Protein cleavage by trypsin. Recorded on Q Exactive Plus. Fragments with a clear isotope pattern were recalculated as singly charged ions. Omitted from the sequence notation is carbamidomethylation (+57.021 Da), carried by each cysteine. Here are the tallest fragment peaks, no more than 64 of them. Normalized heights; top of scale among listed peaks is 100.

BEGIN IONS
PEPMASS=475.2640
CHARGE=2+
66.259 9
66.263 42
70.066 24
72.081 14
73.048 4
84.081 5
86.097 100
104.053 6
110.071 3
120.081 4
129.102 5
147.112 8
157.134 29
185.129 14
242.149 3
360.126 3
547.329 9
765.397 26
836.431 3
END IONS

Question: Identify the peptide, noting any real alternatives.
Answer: LASMLGMVK 99%

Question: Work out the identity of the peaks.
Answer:
72.081 → V immonium
84.081 → K-NH3 immonium
86.097 → L/I immonium
104.053 → M immonium
129.102 → y(1)-H2O
147.112 → y(1)
157.134 → a(2)
185.129 → b(2)
547.329 → y(5)
765.397 → y(7)
836.431 → y(8)

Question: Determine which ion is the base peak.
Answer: The ion L/I immonium accounts for m/z 86.097: the immonium ion of leucine or isoleucine.

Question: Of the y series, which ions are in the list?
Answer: y1, y5, y7 and y8.